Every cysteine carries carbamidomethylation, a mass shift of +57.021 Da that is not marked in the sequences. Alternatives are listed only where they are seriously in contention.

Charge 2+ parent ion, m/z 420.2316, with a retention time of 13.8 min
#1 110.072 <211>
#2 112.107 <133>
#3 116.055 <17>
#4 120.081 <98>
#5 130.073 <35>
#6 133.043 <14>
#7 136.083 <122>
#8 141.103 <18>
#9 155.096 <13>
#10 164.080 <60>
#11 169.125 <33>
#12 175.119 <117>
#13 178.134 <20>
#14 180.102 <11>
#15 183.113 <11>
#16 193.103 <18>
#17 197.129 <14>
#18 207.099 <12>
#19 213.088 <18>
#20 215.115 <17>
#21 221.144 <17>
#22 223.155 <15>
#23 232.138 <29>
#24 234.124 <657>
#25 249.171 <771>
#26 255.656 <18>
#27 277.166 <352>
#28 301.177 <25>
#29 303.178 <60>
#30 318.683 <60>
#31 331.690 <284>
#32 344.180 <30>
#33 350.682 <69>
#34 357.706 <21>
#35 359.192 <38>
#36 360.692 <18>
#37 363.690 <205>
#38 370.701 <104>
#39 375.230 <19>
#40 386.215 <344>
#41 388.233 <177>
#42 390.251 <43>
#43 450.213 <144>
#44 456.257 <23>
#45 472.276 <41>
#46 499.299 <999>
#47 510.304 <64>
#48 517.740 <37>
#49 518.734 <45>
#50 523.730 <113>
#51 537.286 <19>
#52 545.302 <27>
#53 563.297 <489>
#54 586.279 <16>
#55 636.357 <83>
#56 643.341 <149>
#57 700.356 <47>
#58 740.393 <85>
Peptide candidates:
1. [+26.0157]-LHIM[+15.9949]AGR [fairly high]
Modified residues: an acetaldehyde adduct on the N-terminus and oxidation on M4; Monoisotopic mass: 838.4483 Da; Neutral mass: 838.449 Da
Assignments:
  175.12 y(1) +R
  232.14 y(2) +G
  303.18 y(3) +A
  450.21 y(4) +M[+15.9949]
  563.30 y(5) +I
  700.36 y(6) +H
  350.68 y(6)++
  277.17 b(2) +[+26.0157]-LH
  390.25 b(3) +I
  537.29 b(4) +M[+15.9949]
  215.12 y(2)-NH3
  386.22 y(4)-CH4SO
  499.30 y(5)-CH4SO
  636.36 y(6)-CH4SO
  318.68 y(6)-CH4SO++
  249.17 a(2)
  388.23 precursor-CH4SO++
  110.07 imm. H

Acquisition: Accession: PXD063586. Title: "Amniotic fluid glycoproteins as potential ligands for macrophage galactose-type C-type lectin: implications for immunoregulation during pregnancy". The sample was taken from Homo sapiens. Sample conditions: material: amniotic fluid. Proteolysis: trypsin. The instrument used was Orbitrap Exploris 480.